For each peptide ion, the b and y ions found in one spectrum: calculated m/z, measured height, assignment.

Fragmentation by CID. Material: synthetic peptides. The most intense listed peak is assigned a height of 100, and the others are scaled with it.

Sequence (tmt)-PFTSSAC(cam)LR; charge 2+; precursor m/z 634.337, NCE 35
[
288.203,18 y2+
327.223,6 b1+
448.234,21 y3+
471.229,6 y8++
474.291,58 b2+
519.271,24 y4+
575.339,60 b3+
606.303,73 y5+
662.371,40 b4+
693.335,74 y6+
749.403,52 b5+
794.383,92 y7+
820.440,94 b6+
941.451,56 y8+
980.471,100 b7+
1093.555,66 b8+
]

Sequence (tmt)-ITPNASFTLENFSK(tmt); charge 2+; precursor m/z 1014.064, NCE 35
[
343.254,29 b1+
376.276,15 y1+
444.302,49 b2+
463.308,22 y2+
610.376,18 y3+
655.398,15 b4+
724.419,52 y4+
726.435,20 b5+
792.417,7 y12++
813.467,18 b6+
842.941,5 y13++
853.462,34 y5+
960.535,18 b7+
966.546,26 y6+
1061.583,18 b8+
1067.593,38 y7+
1174.667,13 b9+
1214.662,24 y8+
1301.694,37 y9+
1303.710,30 b10+
1372.731,17 y10+
1417.752,11 b11+
1486.774,8 y11+
1564.821,9 b12+
1583.827,100 y12+
1651.853,8 b13+
1684.874,45 y13+
]

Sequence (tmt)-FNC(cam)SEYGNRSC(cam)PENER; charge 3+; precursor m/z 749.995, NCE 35
[
274.127,2 y4++
304.162,2 y2+
322.654,2 y5++
377.239,7 b1+
402.669,2 y6++
418.204,19 y3+
491.282,7 b2+
524.235,3 y8++
547.247,3 y4+
581.257,3 y9++
609.768,7 y10++
644.300,26 y5+
651.312,10 b3+
679.311,24 b9++
691.299,76 y11++
722.827,33 b10++
738.344,43 b4+
755.821,2 y12++
799.337,9 y13++
802.843,36 b11++
804.331,16 y6+
851.369,4 b12++
867.387,65 b5+
879.352,7 y14++
891.362,25 y7+
915.891,59 b13++
936.373,26 y15++
972.912,31 b14++
1030.450,13 b6+
1037.433,100 b15++
1047.464,49 y8+
1087.472,5 b7+
1201.515,8 b8+
1218.528,2 y10+
]